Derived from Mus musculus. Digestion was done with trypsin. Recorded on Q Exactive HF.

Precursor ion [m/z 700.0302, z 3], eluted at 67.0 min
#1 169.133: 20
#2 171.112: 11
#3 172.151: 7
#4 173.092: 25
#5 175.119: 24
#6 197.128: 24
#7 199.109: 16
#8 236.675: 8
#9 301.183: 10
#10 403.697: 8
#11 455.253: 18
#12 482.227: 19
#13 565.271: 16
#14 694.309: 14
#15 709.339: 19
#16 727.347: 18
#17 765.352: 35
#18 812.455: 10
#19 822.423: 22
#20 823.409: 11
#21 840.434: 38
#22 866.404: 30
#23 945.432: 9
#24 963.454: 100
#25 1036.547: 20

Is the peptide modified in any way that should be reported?
Yep: acetylation on K3.

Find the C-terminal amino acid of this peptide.
Arginine, R.

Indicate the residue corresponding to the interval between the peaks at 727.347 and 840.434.
Here the gap is 113.087, a match for leucine or isoleucine (L/I) with its residue mass of 113.084.

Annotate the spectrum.
mz,ion
169.133,int. PV-CO
171.112,int. PT-CO
173.092,int. TA
175.119,y1
197.128,int. PV
199.109,int. PT
482.227,y8 2+
565.271,y4
694.309,y5
709.339,b7-H2O
727.347,b7
765.352,y6
822.423,b8-H2O
823.409,b8-NH3
840.434,b8
866.404,y7
945.432,y8-H2O
963.454,y8
1036.547,b10

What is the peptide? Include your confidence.
* FGK[Acetyl]HGGTIPVVPTAEFQDR | firm, 98%

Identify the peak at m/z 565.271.
You are looking at y4 at m/z 565.271, which corresponds to the last 4 residues (FQDR), charge 1+.

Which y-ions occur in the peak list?
y1, y4, y5, y6, y7 and y8.

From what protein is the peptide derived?
Glutamate dehydrogenase 1, mitochondrial (Glud1, P26443), residues 478 to 496.